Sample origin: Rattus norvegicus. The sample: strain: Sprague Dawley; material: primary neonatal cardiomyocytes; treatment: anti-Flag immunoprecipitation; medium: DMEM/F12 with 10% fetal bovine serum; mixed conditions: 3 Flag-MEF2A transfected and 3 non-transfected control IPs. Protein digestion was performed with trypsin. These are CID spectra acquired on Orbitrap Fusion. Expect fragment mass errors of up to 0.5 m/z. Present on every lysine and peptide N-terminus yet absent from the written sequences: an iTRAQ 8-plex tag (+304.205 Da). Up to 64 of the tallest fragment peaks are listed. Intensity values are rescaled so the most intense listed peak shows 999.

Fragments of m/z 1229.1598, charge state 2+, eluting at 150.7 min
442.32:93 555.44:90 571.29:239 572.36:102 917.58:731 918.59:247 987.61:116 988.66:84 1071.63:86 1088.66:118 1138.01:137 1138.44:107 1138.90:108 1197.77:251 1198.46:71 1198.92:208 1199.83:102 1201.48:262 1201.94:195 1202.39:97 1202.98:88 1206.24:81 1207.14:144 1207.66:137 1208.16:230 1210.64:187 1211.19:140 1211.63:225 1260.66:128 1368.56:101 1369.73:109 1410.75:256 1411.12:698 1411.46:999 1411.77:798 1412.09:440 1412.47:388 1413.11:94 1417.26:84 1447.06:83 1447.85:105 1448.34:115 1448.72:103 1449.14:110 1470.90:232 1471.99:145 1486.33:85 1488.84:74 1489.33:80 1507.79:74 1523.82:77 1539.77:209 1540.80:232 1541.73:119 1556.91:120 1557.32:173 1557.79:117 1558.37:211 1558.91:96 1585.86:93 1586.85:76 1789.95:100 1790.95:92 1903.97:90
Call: HILGFDTGDAVLNEAAQILR (90%)
Intensity explained: 15%; Bond coverage: 7 of 19; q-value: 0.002; Residues whose order the peaks leave open: G4-F5, G8-D9, A10-R20
Fragment annotation: 1197.77 (y11), 1470.90 (y14), 1471.99 (y14 isotope), 1260.66 (b9), 1088.66 (b7), 987.61 (b6), 1369.73 (y13), 1789.95 (y17), 442.32 (b1), 1585.86 (y15), 1790.95 (y17 isotope), 555.44 (b2), 988.66 (b6 isotope), 1586.85 (y15 isotope)